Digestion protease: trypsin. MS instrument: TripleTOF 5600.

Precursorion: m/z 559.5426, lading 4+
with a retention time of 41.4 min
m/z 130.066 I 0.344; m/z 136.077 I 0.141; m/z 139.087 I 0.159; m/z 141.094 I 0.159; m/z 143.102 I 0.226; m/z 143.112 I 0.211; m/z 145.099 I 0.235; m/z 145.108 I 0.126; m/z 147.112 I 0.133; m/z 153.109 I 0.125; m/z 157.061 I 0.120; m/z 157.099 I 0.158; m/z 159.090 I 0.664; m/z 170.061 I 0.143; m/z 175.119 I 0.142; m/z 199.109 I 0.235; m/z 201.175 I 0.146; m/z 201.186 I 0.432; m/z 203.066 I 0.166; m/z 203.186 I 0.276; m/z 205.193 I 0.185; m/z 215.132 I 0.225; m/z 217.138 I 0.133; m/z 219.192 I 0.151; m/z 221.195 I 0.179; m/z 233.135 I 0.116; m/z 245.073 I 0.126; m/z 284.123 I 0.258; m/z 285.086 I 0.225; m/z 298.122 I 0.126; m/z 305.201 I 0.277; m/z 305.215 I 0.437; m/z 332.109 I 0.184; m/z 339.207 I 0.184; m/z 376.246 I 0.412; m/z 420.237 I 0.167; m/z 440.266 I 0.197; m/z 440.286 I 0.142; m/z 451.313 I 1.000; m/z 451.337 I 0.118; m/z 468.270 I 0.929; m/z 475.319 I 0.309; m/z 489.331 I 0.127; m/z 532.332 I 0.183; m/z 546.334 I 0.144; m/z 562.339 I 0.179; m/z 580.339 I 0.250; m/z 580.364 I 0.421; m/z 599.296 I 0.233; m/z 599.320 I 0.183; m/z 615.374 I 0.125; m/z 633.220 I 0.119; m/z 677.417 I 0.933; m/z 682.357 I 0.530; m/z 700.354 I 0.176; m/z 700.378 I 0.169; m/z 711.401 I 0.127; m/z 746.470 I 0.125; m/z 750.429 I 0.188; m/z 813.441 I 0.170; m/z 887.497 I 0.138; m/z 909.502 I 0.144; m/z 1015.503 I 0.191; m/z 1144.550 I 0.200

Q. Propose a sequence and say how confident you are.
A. [+304.2054]-YMTISDEWDIPEK[+304.2054]
Estimated probability: 0.99
Lower-ranked matches: nothing close

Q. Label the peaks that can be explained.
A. 136.077 [Y immonium], 159.090 [W immonium], 332.109 [int(SDE)], 339.207 [y3++], 440.286 [a1], 451.313 [y1], 468.270 [b1], 562.339 [y2-H2O], 580.364 [y2], 599.320 [b2], 677.417 [y3], 682.357 [b3-H2O], 700.354 [b3], 813.441 [b4], 887.497 [y5-H2O], 1015.503 [b6], 1144.550 [b7]

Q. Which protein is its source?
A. Eukaryotic translation initiation factor 3 subunit B (EIF3B, A0ABI7W587), residues 267 to 279.

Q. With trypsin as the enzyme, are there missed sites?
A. No site was missed.

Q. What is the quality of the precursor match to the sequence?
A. The expected m/z is 559.5420, making the error +1.0 ppm.

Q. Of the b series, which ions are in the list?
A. b1, b2, b3, b4, b6 and b7.